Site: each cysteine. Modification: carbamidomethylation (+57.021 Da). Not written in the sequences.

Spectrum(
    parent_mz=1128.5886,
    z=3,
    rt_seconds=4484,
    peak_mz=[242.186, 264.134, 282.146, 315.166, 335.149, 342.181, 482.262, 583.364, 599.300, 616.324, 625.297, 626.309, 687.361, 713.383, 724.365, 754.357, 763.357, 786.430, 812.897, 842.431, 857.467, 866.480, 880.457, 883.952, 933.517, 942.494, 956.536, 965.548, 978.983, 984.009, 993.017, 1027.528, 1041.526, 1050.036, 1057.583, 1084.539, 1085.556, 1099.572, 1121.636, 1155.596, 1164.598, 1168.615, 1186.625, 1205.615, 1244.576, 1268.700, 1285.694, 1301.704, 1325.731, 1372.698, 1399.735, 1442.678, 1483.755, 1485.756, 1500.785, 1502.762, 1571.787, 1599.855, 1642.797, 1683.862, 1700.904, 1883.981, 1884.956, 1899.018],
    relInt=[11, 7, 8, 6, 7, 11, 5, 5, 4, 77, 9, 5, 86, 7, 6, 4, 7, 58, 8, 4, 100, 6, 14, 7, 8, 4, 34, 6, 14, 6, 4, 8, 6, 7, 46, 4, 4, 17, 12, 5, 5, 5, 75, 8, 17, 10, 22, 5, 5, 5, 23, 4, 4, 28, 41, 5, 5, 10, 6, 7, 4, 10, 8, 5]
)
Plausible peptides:
1. LKPPFPADVGVFGCPTTVTNVETVAVAPAICR | near certain
Molecular formula: C152H243N39O44S2
Calculated mass: 3382.7418 Da
Precursor mass error: +0.7 ppm
Share of listed intensity explained: 83%
Bonds covered: 21 of 31
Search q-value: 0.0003
From protein: NADH dehydrogenase [ubiquinone] flavoprotein 1, mitochondrial (PSYICH_LOCUS5949, A0A9P0GCY7)
Identified fragments: y2 335.149, y5 616.324, y6 687.361, y7 786.430, y8 857.467, y9 956.536, y10 1057.583, y11 1186.625, y12 1285.694, y13 1399.735, y14 1500.785, y15 1599.855, y16 1700.904, y18 1899.018, y30++ 1571.787, b2 242.186, b5 583.364, b8 866.480, b9 965.548, b11 1121.636, b12 1268.700, b13 1325.731, b14 1485.756, b16 1683.862, b16++ 842.431, b18 1883.981, b18++ 942.494, b19++ 993.017, b20++ 1050.036, b21++ 1099.572, y5-NH3 599.300, y11-H2O 1168.615, y14-NH3 1483.755, b17-H2O++ 883.952, b19-H2O++ 984.009, b20-NH3++ 1041.526, b23-H2O++ 1205.615, internal-VTN 315.166, internal-PPF 342.181, internal-PPFPAD 625.297

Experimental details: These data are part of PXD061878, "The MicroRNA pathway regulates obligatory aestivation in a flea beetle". Species of origin: Psylliodes chrysocephalus. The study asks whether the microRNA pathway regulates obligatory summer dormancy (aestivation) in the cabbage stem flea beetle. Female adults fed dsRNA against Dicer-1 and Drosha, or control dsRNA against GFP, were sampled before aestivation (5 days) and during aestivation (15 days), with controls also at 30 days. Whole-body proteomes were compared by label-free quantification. Experimental condition: material: whole body, adult females (pool of 4). Protease for the digest: trypsin. For these measurements the instrument was Q Exactive and fragmentation was done by HCD.